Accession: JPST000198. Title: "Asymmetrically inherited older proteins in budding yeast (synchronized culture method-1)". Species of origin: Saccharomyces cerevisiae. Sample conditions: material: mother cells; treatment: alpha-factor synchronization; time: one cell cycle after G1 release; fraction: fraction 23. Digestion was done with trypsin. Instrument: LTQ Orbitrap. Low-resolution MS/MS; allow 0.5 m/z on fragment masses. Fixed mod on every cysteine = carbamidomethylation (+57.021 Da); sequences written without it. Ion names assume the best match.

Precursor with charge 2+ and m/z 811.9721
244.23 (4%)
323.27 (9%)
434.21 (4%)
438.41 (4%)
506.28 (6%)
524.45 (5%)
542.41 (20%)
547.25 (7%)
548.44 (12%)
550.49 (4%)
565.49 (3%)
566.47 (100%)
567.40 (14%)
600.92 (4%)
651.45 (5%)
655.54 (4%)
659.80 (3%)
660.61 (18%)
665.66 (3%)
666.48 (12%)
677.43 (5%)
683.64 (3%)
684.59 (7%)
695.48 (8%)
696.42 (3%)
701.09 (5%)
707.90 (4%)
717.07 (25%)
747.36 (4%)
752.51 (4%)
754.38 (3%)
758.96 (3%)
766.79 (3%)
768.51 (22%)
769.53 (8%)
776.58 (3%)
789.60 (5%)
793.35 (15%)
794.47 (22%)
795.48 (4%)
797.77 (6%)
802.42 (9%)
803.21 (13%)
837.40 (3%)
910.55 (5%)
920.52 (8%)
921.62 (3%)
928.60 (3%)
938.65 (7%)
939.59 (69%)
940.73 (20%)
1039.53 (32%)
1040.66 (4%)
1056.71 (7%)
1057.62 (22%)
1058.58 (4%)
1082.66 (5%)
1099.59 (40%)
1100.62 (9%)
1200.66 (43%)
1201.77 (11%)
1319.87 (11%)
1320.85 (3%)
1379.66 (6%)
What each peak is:
y2 +PK	244.23
b12	1379.66
y5-NH3	565.49
b3-H2O or y3-H2O	323.27
parent-H2O²⁺	803.21
Call: NPEIFQRVGIKPPK
Match probability: 45%
Other possibilities: TTVTKTRSSILTASR with an M+1 precursor, probability 10%